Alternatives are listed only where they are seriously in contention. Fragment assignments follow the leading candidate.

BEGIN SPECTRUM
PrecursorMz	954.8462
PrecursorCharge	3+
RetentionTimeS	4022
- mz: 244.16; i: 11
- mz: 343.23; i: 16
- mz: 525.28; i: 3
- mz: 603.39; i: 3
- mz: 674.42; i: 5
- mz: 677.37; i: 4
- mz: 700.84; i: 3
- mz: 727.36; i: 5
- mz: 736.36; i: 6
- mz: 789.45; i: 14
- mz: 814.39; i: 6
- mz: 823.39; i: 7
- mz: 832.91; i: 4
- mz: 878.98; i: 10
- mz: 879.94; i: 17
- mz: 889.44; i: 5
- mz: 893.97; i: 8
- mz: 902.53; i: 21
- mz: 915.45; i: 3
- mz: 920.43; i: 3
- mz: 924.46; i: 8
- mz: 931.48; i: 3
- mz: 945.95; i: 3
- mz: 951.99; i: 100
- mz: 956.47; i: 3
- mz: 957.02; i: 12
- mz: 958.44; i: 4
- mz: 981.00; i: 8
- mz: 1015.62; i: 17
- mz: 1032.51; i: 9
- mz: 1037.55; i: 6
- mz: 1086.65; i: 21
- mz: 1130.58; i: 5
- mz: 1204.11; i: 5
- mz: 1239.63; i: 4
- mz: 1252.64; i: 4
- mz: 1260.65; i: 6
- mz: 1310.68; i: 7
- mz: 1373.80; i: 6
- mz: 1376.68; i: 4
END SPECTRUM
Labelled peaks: y2 +PK (244.16); y3 +V (343.23); y5 +FL (603.39); y6 +A (674.42); y7 +D (789.45); y8 +I (902.53); y9 +I (1015.62); y10 +A (1086.65); y13 +SSL (1373.80); b7 (677.37); b10 +PEE (1032.51); b19^2 (924.46); b20^2 +I (981.00); b21^2 +I (1037.55); b23^2 +DA (1130.58); b24^2 +F (1204.11); b25^2 +L (1260.65); b14-18^2 (700.84); b15-18^2 (736.36); b17-18^2 (823.39); b18-18^2 (879.94); b19-18^2 (915.45)
Top hit: LLGAHNAPEEPTTSASSLAIIDAFLVPK
Chance of being right: 0.90
Alternatives: -
Monoisotopic mass: 2861.5175 Da | Error: -0.2 ppm | Explained intensity: 51% | Cleavages seen: 12 of 27 | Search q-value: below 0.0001 | Order taken from the database: L1-A7, P8-E10, P11-A15, S16-L18, P27-K28

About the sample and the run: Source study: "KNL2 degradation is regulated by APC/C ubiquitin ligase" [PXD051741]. organism=Arabidopsis thaliana. Experimental condition: extract: IgG bead affinity purification, in-gel tryptic digest. Proteolysis: trypsin. Instrument: maXis.